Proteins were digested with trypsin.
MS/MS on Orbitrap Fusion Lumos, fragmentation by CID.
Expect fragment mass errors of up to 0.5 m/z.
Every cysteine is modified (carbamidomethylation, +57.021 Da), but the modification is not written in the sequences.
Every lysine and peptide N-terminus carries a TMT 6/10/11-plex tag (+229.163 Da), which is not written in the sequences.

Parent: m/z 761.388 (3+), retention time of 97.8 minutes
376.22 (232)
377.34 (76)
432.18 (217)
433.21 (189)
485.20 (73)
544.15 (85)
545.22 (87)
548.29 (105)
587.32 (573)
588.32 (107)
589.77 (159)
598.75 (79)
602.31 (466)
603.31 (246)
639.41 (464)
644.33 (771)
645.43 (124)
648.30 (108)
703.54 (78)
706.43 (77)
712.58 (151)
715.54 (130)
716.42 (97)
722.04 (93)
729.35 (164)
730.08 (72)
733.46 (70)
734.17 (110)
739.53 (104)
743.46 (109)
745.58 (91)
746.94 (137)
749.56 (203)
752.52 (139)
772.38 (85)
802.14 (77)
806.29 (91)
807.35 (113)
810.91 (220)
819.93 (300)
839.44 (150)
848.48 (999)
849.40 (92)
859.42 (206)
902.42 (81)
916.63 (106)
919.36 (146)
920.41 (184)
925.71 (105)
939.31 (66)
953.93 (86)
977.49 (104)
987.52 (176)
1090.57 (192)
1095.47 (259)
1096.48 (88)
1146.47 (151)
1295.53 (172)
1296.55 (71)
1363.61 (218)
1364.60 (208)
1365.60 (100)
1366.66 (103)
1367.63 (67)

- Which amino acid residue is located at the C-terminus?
  Lysine, symbol K.

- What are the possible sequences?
  EDQW(+3.99)M(+15.99)GVTVQSQGPGGK (good, 90%)

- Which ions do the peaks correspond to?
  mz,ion
376.22,y1
377.34,y1 iso1
433.21,y2
485.20,y8-H2O++
587.32,y4
588.32,y4 iso1
589.77,b8-H2O++
598.75,b8++
602.31,b3
603.31,b3 iso1
639.41,b9-H2O++
644.33,y5
645.43,y5 iso1
648.30,b9++
703.54,b10-H2O++
712.58,b10++
746.94,b11-H2O++
772.38,y6
810.91,b12-H2O++
819.93,b12++
839.44,b13-H2O++
848.48,b13++
859.42,y7
925.71,b15++
939.31,b5
987.52,y8
1095.47,b7
1096.48,b7 iso1
1295.53,b9
1296.55,b9 iso1